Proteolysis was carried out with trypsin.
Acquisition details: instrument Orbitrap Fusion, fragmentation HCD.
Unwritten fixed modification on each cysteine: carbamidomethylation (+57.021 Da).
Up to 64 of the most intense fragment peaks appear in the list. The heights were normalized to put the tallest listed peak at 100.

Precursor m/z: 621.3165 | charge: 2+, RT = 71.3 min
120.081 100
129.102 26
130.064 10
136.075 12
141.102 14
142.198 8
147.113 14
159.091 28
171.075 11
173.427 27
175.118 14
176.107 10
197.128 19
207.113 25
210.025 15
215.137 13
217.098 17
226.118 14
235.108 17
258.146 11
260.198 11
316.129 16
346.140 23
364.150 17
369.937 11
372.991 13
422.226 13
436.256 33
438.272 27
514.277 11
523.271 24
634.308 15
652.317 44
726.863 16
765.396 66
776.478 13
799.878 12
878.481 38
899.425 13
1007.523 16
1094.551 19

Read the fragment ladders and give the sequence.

The neutral mass of the precursor (m/z 621.3165, 2+) is 1240.618 Da.

y series, read from the C-terminus, starting from water plus a proton (19.018):
y1 147.113: +128.095 = K
y? 422.226: +275.113 = a gap that may be F + Q, or K + M(+15.99), or M(+15.99) + Q (this step gives no order)
y? 523.271: +101.045 = T
y? 652.317: +129.046 = E
y? 765.396: +113.079 = L/I
y? 878.481: +113.085 = L/I
y? 1007.523: +129.042 = E
y? 1094.551: +87.028 = S
What is left from the last y ion to MH+: 147.07 = F

Starting from a proton (1.007), the b series reads from the N-terminus:
b2 235.108: +234.101 = a gap that may be A + Y, or F + S, or H + P (this step gives no order)
b3 364.150: +129.042 = E

The steps fix FSELLET{275.113}K, where a mass stands for residues that they leave open. Any L could be I.

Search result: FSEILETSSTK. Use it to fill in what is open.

SST accounts for the 275.113 gap (calc. 275.112).
The peptide's calculated mass is 1240.619 Da.

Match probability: 99%
Fragment matches: 120.08 [Imm-F], 765.40 [y7], 652.32 [y6], 878.48 [y8], 129.10 [y1-H2O], 207.11 [a2], 523.27 [y5], 346.14 [b3-H2O], 1094.55 [y10], 364.15 [b3], 217.10 [b2-H2O], 235.11 [b2], 1007.52 [y9], 634.31 [y6-H2O], 147.11 [y1], 422.23 [y4]